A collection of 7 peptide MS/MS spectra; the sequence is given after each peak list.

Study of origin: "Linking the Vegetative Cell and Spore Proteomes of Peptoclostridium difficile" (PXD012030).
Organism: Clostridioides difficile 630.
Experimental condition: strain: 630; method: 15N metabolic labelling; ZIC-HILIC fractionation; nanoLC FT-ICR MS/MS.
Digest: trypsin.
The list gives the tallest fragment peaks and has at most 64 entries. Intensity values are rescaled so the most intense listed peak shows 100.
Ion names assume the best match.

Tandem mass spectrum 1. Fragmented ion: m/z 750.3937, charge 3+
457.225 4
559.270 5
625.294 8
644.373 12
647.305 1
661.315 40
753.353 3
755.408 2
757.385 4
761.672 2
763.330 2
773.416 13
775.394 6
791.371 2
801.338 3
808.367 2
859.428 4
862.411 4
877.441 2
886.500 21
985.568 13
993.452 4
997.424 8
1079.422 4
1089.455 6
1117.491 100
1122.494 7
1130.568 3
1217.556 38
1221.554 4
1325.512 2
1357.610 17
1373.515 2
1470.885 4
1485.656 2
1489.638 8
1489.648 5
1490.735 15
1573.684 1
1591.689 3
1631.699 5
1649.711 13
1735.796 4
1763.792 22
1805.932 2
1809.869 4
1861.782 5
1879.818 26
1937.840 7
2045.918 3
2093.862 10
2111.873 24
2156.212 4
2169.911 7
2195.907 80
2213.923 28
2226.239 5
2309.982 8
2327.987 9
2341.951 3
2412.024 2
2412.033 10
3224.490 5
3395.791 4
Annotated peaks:
644.373  y6
773.416  y7
886.500  y8
985.568  y9
808.367  b7
755.408  y7-H2O
Best match: MKQEYGASQIQVLEGLEAVR (confidence 90%)
PTMs: none
Precursor error: +3.2 ppm
Share of listed intensity explained: 9%

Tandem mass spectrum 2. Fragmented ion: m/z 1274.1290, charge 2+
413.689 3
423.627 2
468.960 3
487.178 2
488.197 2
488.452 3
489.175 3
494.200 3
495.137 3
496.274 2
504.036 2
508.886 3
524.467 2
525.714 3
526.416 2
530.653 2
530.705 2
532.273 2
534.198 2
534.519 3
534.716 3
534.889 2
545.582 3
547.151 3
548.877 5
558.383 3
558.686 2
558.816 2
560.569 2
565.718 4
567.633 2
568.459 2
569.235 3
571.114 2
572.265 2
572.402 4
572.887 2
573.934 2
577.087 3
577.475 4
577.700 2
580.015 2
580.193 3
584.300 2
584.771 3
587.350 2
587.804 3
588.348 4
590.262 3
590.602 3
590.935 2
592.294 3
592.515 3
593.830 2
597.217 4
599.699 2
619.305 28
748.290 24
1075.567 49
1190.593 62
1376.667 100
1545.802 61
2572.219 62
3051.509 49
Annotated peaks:
532.273  y5
619.305  y6
1075.567  y10
1190.593  y11
1376.667  y13
569.235  b5
Best match: GSFNYNVIYIADDKNTISNVDGK (confidence 90%)
PTMs: none
Precursor error: +5.7 ppm
Share of listed intensity explained: 42%

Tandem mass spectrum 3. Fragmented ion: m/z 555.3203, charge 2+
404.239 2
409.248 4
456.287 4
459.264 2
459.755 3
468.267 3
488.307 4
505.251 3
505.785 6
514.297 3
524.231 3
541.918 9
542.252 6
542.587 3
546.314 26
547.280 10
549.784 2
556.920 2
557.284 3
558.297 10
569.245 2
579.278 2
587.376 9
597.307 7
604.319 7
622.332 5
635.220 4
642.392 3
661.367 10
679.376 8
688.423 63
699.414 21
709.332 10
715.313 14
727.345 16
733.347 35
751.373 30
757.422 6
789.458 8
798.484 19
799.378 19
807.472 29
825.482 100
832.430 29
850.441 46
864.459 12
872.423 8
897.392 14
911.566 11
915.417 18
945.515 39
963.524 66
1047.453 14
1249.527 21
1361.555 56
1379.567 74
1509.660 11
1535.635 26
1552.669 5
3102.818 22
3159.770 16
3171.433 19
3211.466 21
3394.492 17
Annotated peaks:
488.307  y4
587.376  y5
688.423  y6
825.482  y7
505.785  y9^2
622.332  b6
751.373  b7
850.441  b8
963.524  b9
807.472  y7-H2O
404.239  y7-H2O^2
468.267  y8-H2O^2
505.251  b5-H2O
604.319  b6-H2O
832.430  b8-H2O
945.515  b9-H2O
546.314  prec-H2O^2
Best match: VGQHTVEVLK (confidence 99%)
PTMs: none
Precursor error: +1.8 ppm
Share of listed intensity explained: 43%

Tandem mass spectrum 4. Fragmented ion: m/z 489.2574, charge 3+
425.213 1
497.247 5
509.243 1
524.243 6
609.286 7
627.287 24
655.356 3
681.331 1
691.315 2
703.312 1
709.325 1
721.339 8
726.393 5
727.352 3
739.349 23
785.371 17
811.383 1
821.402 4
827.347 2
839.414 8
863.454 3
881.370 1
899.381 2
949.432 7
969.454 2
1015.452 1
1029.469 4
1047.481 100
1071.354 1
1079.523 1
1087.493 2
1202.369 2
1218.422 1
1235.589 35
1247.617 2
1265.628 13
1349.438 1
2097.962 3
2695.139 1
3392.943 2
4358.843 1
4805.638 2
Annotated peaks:
655.356  y5
726.393  y6
863.454  y7
1079.523  y9
1265.628  y11
1247.617  y11-H2O
Best match: TVVSSEHAFYLGR (confidence 90%)
PTMs: none
Precursor error: +9.7 ppm
Share of listed intensity explained: 9%

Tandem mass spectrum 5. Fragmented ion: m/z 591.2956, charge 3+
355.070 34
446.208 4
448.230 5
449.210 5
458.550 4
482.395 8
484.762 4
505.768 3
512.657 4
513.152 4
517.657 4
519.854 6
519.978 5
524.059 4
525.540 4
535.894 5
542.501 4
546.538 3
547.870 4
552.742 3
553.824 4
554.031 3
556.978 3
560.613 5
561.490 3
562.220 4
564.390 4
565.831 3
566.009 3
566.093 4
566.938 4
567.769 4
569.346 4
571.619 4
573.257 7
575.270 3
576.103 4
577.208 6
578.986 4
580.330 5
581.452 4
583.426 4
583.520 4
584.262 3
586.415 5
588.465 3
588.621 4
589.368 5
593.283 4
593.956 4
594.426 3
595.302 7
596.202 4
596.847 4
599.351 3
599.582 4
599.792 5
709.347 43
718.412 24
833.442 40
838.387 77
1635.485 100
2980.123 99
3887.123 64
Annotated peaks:
589.368  y5
718.412  y6
833.442  y7
448.230  b3
595.302  b4
709.347  b5
838.387  b6
Best match: RQYFNETDETVNKK (confidence 99%)
PTMs: none
Precursor error: +6.4 ppm
Share of listed intensity explained: 28%

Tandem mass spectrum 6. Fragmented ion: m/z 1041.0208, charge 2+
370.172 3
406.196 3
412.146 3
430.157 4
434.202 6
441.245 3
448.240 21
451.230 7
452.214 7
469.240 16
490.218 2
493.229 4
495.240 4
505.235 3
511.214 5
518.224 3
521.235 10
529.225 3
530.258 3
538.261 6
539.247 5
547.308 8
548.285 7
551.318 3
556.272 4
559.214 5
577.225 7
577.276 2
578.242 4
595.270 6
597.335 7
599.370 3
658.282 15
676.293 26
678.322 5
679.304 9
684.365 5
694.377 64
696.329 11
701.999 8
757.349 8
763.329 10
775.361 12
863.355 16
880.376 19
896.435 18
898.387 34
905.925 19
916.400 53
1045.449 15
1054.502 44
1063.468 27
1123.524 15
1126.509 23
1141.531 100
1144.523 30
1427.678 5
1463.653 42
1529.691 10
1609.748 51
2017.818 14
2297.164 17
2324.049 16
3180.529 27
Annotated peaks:
448.240  y4
547.308  y5
694.377  y6
896.435  y8
1054.502  y10
1141.531  y11
1123.524  y11-H2O
551.318  b5-H2O
370.172  PGTN internal
469.240  PGTNV internal
556.272  PGTNVS internal
Best match: TLEKPGTNVSGTSDFVSVDK (confidence 90%)
PTMs: none
Precursor error: -2.6 ppm
Share of listed intensity explained: 31%

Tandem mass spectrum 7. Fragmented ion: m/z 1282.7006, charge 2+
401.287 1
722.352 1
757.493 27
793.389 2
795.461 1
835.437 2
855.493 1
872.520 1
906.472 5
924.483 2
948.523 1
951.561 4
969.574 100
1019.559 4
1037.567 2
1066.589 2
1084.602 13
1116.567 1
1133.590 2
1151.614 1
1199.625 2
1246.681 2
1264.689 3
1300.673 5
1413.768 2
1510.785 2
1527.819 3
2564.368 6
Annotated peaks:
401.287  y3
757.493  y6
872.520  y7
969.574  y8
1084.602  y9
1199.625  y10
1300.673  y11
1413.768  y12
924.483  b8
1037.567  b9
1151.614  b10
1264.689  b11
855.493  y7-NH3
951.561  y8-H2O
1066.589  y9-H2O
1510.785  y13-NH3
793.389  b7-H2O
906.472  b8-H2O
1019.559  b9-H2O
1133.590  b10-H2O
1246.681  b11-H2O
2564.368  prec
Best match: ALATYYQLINLTDDPDLKDILR (confidence 90%)
PTMs: none
Precursor error: +13.0 ppm
Share of listed intensity explained: 95%